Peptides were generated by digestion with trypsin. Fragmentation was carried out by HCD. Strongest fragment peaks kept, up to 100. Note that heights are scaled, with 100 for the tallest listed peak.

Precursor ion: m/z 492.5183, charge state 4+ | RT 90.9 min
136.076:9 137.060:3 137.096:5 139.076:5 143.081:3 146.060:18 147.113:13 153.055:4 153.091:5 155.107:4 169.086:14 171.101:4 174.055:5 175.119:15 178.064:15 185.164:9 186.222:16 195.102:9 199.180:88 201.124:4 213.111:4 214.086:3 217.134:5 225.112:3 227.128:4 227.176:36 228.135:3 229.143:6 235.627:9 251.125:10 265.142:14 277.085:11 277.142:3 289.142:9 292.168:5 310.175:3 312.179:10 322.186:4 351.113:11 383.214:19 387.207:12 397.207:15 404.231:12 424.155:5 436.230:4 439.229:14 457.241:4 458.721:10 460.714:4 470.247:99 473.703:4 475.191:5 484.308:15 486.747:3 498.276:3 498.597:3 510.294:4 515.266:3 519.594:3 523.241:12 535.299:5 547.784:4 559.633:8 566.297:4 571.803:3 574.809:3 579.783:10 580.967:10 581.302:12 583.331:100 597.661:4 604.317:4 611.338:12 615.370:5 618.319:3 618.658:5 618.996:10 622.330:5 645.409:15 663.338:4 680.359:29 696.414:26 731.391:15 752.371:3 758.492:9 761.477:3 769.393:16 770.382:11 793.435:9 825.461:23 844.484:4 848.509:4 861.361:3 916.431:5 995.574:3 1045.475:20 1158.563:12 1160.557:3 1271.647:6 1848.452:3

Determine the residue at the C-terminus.
Arginine, written R.

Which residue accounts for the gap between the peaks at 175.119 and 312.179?
The step is 137.060; histidine (H) has residue mass 137.059 and matches it.

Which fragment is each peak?
y1	175.12
y2	312.18
y3	383.21
y4	470.25
y4^2	235.63
y5	583.33
y5^2	292.17
y6	696.41
y7	825.46
y8^2	486.75
y13^3	519.59
y15^3	580.97
y16^3	618.66
b2	227.18
b7	761.48
b8	848.51
b9	995.57
b10^2	571.80
b11	1271.65
y5-17	566.30
y7-18^2	404.23
y13-17^2	770.38
a2	199.18
int LS	201.12
int M(ox)E	277.09
int ALH	322.19
int FM(ox)E	424.16
int ALHN	436.23
y15^3+i	581.30
y16^3+i	619.00

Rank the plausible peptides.
LLALHNVSFM(ox)ELLSAHR
Reliability: 99%
Other possibilities: none